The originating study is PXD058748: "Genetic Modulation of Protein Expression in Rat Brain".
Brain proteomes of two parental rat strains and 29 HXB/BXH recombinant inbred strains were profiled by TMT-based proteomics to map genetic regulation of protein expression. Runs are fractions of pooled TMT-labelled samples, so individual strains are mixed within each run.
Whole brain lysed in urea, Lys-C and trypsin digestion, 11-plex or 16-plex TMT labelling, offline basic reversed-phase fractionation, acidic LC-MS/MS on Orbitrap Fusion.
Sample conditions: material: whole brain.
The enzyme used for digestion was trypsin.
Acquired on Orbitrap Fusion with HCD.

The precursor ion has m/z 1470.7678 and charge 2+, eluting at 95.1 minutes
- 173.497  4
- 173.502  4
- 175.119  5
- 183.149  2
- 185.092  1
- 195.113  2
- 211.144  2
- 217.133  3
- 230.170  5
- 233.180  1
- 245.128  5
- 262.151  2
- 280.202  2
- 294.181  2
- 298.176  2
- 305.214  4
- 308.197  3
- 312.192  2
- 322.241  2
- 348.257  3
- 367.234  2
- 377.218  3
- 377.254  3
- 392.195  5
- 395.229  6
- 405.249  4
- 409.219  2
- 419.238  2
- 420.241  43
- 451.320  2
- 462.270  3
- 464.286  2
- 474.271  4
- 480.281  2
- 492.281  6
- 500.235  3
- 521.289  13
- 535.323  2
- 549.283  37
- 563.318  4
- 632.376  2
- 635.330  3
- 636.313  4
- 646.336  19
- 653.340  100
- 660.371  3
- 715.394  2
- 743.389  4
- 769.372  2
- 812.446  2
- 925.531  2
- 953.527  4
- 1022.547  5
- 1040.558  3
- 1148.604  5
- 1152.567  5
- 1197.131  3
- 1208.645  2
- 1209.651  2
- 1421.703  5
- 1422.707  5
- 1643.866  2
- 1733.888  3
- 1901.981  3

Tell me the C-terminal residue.
The residue is arginine (R).

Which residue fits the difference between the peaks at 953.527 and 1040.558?
Observed 87.031, residue mass 87.032, matched to serine (S).

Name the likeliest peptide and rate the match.
(tmtpro)-DEPPPLSPAPLTPATPSSLDPFFSR
Estimated confidence: near certain, 99%

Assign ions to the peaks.
175.12 → y1
183.15 → internal PL-CO
185.09 → internal SP
195.11 → internal PP
211.14 → internal PL
217.13 → internal PF-CO
245.13 → internal PF
262.15 → y2
294.18 → internal PLT-H2O
298.18 → internal PLS
305.21 → cleaved tag
308.20 → internal PPL
312.19 → internal PLT
392.20 → y3-NH3
395.23 → internal PPLS
405.25 → internal PPPL
409.22 → y3
420.24 → b1
480.28 → internal PAPLT
492.28 → internal PPPLS
500.24 → internal PSSLD
521.29 → a2
549.28 → b2
563.32 → internal PPLSPA
635.33 → y5-H2O
636.31 → y5-NH3
646.34 → b3
653.34 → y5
715.39 → a4
743.39 → b4
925.53 → a6
953.53 → b6
1022.55 → b7-H2O
1040.56 → b7
1152.57 → y10
1208.65 → b9
1209.65 → b9+i
1421.70 → y13
1422.71 → y13+i

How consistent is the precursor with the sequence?
That is an error of -1.0 ppm, since the calculated m/z is 1470.7693.